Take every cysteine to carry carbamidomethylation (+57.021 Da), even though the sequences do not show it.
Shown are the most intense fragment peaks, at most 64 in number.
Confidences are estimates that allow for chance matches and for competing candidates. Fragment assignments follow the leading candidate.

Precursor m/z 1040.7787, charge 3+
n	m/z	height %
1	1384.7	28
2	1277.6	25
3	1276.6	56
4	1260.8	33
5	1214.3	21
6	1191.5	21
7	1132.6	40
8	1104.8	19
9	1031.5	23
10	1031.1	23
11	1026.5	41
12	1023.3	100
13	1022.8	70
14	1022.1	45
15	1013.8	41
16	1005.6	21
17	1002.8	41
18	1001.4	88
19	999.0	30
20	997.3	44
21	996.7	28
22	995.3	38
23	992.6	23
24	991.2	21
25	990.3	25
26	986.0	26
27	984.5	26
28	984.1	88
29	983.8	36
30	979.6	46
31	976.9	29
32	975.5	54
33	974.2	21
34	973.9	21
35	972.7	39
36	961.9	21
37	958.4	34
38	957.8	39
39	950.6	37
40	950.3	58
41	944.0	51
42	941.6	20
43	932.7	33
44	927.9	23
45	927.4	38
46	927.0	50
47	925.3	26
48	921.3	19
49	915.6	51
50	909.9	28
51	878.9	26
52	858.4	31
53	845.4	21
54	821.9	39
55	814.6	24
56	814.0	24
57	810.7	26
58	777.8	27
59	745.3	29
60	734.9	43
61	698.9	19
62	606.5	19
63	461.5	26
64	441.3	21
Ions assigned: 858.4 = y7, 915.6 = y8 +G, 745.3 = y13++, 950.3 = y16++ +YTF, 1384.7 = b12, 941.6 = y16-H2O++, 1005.6 = y17-H2O++
Potential peptides: {"(-17.03)-QENSEGAQEHQYTFTQSEQGYAYENAK": "high"}
Modified residues: cyclisation to pyroglutamate on the N-terminus
Molecular formula: C133H186N36O52
Calculated monoisotopic mass: 3119.3017 Da
Error: +4.0 ppm
Share of listed intensity explained: 11%
Neutral mass: 3119.314 Da

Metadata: Sample origin: Arabidopsis thaliana. Conditions of this sample: strain: Col-0; material: seedlings; time: 12 days growth; extract: Strep-Tactin affinity purification of TST-AGO1 complexes. Peptides were generated by digestion with trypsin. Recorded with CID fragmentation (instrument: Orbitrap Fusion). Low-resolution MS/MS; allow 0.5 m/z on fragment masses.